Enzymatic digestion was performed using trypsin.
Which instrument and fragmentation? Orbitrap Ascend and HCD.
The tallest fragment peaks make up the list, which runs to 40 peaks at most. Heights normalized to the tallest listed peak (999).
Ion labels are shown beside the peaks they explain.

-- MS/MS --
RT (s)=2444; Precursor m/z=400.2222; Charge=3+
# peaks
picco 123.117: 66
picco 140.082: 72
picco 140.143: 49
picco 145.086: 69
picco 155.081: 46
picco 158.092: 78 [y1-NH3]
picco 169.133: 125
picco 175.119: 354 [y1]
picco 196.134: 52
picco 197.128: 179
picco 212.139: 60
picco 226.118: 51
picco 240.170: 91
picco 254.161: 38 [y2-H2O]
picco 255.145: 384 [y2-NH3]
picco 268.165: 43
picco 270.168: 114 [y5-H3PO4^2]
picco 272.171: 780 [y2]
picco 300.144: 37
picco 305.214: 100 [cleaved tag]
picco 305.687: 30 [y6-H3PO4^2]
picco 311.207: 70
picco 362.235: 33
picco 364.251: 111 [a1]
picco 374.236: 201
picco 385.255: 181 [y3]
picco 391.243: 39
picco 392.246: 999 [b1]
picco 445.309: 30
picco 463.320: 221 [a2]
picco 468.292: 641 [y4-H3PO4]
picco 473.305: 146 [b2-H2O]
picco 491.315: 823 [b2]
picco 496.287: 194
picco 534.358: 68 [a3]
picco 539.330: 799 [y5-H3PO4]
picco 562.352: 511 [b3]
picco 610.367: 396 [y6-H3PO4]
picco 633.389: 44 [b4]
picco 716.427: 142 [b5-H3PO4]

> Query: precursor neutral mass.
Subtract 1.00728 from the m/z and multiply the result by 3: 1197.645 Da.

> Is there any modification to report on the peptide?
Yes (a TMTpro tag on the N-terminus and phosphorylation on T5).

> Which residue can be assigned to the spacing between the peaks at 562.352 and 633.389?
Spacing 71.037 -> alanine (A), residue mass 71.037.

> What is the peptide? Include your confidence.
(tmtpro)-SVAAT(ph)IPR
Estimated confidence: very high, 99%

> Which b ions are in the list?
b1, b2, b3 and b4.

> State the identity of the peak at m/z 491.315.
What appears at m/z 491.315 is b2, namely the first 2 residues (SV), charge 1+.